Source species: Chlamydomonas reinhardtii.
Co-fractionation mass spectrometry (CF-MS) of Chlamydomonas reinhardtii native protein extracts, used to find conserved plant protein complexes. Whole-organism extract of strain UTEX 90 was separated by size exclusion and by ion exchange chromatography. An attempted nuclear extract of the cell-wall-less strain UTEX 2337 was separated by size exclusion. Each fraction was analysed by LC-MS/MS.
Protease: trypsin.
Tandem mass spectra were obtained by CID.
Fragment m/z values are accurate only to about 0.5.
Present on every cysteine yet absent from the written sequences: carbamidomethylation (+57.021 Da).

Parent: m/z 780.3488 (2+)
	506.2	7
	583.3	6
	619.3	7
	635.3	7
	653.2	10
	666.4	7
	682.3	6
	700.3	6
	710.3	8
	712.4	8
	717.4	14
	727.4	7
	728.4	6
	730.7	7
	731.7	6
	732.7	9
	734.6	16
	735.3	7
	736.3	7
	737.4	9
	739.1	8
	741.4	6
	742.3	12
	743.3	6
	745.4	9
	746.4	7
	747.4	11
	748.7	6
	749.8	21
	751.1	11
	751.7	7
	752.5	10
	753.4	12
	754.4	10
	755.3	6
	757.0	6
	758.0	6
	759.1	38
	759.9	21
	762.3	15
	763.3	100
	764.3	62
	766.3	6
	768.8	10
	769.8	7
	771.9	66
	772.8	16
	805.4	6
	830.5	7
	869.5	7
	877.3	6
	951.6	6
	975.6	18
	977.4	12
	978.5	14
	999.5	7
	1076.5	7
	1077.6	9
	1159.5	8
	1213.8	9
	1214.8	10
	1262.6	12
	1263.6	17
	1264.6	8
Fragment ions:
* 619.3 = y5
* 805.4 = y7
* 977.4 = y9
* 1076.5 = y10
* 1262.6 = y11
* 583.3 = b4
* 717.4 = y6-NH3
* 666.4 = b5-H2O
* 737.4 = b6-H2O
* 727.4 = a6
Candidate: HCWVTAADDDTIR - 0.99
Modifications: only the fixed ones; Chemical formula: C65H98N20O23S; Calculated mass: 1558.6834 Da; Cleavages seen: 5 of 12; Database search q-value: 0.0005; Neutral mass: 1558.683 Da; Residues whose order the peaks leave open: H1-C2, T5-A6, A7-D8, D9-R13